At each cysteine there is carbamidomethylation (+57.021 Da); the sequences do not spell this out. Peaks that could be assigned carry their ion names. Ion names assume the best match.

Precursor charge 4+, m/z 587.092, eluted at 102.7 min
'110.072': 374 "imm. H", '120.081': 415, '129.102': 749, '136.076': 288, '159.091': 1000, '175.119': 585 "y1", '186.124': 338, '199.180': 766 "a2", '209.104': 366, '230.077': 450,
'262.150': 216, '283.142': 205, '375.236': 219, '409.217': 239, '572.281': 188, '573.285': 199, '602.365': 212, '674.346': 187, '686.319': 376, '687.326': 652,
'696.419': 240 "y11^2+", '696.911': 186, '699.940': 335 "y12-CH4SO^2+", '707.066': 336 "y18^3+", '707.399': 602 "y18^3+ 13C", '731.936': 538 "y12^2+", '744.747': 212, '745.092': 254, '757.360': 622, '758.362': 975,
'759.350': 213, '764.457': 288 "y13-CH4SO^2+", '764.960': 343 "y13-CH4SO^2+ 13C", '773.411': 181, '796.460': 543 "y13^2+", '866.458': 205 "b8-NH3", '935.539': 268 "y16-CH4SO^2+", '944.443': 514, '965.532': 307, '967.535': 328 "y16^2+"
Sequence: IIGKDNLEALQRPM[Oxidation]LLHLVR
Certainty: 90%
Elemental formula: C104H181N31O28S
Explained intensity: 37%
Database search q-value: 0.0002
Protein match: Microsomal triglyceride transfer protein large subunit (Mttp, O08601)
Location: 110-129
Organism: Mus musculus
Measured neutral mass: 2344.339 Da
Residues whose order the peaks leave open: G3-K4, D5-L7, L10-V19

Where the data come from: Sample from Mus musculus. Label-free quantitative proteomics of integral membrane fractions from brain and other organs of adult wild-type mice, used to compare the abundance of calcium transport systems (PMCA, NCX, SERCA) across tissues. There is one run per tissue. Enzyme used for proteolysis: trypsin.